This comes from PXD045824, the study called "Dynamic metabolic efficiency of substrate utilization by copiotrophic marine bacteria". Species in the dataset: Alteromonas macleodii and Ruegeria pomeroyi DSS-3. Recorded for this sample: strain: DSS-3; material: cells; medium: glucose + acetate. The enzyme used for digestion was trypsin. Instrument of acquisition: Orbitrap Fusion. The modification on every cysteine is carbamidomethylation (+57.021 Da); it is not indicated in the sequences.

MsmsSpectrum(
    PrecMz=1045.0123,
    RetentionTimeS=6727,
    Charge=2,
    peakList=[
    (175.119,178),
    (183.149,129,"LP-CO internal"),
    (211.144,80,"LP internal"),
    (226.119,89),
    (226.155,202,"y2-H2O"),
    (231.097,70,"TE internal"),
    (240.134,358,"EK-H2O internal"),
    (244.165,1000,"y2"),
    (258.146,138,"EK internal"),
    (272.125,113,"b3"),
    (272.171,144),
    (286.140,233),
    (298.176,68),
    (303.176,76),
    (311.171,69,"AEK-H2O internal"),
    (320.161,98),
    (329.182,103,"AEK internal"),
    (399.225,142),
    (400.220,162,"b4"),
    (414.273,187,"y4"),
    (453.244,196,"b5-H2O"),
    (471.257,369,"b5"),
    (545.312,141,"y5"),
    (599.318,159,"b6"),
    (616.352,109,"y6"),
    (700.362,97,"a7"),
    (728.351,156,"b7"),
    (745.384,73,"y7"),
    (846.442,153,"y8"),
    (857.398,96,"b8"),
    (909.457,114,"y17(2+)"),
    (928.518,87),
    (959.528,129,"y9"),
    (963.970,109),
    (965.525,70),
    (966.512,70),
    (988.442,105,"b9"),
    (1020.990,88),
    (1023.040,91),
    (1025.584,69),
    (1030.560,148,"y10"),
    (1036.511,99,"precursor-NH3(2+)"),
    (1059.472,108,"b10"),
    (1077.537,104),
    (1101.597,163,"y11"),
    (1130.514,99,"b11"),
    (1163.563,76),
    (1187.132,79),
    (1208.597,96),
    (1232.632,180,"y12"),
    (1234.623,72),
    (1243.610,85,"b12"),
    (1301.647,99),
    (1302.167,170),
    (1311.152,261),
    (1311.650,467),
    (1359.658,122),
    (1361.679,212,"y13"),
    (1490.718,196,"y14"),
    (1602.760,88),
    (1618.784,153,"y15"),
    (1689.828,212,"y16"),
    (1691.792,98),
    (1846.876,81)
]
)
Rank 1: AAEKAQEEMAALTEAMGLPK
Match probability: 90%
Modifications: none; Error: -6.3 ppm; Protein: Nucleoid-associated protein SPO3570 (SPO3570, Q5LMJ3); Order not fixed by the main ion series: A1-E3, G17-L18, P19-K20